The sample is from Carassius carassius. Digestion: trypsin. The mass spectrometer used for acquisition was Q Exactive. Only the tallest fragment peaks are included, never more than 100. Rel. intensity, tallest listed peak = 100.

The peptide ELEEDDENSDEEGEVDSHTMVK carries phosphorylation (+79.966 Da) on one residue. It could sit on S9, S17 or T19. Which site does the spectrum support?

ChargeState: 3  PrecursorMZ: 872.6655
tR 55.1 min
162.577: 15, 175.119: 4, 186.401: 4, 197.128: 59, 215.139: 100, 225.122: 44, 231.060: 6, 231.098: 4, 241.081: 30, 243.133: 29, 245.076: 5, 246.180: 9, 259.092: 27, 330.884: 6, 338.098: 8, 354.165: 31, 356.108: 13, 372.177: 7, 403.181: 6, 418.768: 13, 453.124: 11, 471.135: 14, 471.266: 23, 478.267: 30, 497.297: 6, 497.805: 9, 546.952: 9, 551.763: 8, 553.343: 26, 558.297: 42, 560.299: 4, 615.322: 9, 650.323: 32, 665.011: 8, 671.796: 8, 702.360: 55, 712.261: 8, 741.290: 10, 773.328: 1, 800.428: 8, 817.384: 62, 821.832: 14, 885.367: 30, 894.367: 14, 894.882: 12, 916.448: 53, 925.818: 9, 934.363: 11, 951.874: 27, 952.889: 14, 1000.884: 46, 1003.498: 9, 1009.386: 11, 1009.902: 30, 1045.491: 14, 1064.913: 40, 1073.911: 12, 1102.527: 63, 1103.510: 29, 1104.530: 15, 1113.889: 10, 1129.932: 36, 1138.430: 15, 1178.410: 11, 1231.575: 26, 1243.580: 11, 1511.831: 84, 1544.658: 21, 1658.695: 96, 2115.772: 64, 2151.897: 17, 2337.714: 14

The location is S9: ELEEDDENS(+79.97)DEEGEVDSHTMVK. Judged by y6 at 702.360, y7 at 817.384 and y10 at 1102.527, the fit is to S9 and not to S17. Modification at S9 explains y6 at 702.360, y7 at 817.384 and y10 at 1102.527; modification at T19 does not.

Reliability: 99%
What each peak is: {"y2": 246.180, "y4": 478.267, "y5": 615.322, "y6": 702.360, "y7": 817.384, "y8": 916.448, "y9": 1045.491, "y10": 1102.527, "y10++": 551.763, "y11": 1231.575, "y14++": 821.832, "y17++": 1000.884, "y18": 2115.772, "b2": 243.133, "b3": 372.177, "y12-H2O++": 671.796, "y14-H3PO4": 1544.658, "y15-H3PO4": 1658.695, "y16-H3PO4++": 894.367, "y16-H2O++": 934.363, "y17-H3PO4++": 951.874, "y18-H3PO4++": 1009.386, "y19-H3PO4++": 1073.911, "y19-H2O++": 1113.889, "y20-H3PO4++": 1138.430, "y20-H2O++": 1178.410, "b2-H2O": 225.122, "b3-H2O": 354.165, "a2": 215.139, "internal-DD": 231.060, "internal-EE-CO": 231.098, "internal-EE-H2O": 241.081, "internal-ED": 245.076, "internal-EE": 259.092}